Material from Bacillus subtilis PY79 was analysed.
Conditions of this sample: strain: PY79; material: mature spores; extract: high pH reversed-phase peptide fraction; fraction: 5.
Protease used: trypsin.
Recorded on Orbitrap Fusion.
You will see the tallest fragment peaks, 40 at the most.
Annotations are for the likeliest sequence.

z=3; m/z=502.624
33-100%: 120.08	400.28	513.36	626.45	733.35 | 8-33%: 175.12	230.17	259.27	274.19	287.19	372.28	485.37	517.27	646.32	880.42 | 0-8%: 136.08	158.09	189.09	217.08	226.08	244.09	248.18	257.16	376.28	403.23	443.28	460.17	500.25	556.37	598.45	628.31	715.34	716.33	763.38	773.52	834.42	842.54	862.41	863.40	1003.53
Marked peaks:
m/z 175.12: y(1)+
m/z 274.19: y(2)+
m/z 403.23: y(3)+
m/z 517.27: y(4)+
m/z 646.32: y(5)+
m/z 733.35: y(6)+
m/z 880.42: y(7)+
m/z 287.19: b(1)+
m/z 400.28: b(2)+
m/z 513.36: b(3)+
m/z 626.45: b(4)+
m/z 773.52: b(5)+
m/z 158.09: y(1)-NH3+
m/z 257.16: y(2)-NH3+
m/z 500.25: y(4)-NH3+
m/z 628.31: y(5)-H2O+
m/z 715.34: y(6)-H2O+
m/z 716.33: y(6)-NH3+
m/z 862.41: y(7)-H2O+
m/z 863.40: y(7)-NH3+
m/z 842.54: b(6)-H2O+
m/z 372.28: a(2)+
m/z 485.37: a(3)+
m/z 598.45: a(4)+
m/z 189.09: SE-CO internal
m/z 217.08: SE internal
m/z 226.08: EN-H2O internal
m/z 244.09: EN internal
m/z 460.17: SENE internal
m/z 120.08: imm(F)
m/z 230.17: intact tag
Top hit: (tmt)-GLLLFSENEVR (almost certain, 99%)
PTMs: a TMT 6/10/11-plex tag on the N-terminus | Elemental formula: C65[13C]4H113N16[15N]O20 | Monoisotopic mass: 1504.8452 Da | Bonds covered: 10 of 10 | Protein: Uncharacterized protein YqfC (yqfC, P54468) | Position in protein: 44-54 | Taxon: Bacillus subtilis | Residues the ladder does not order: none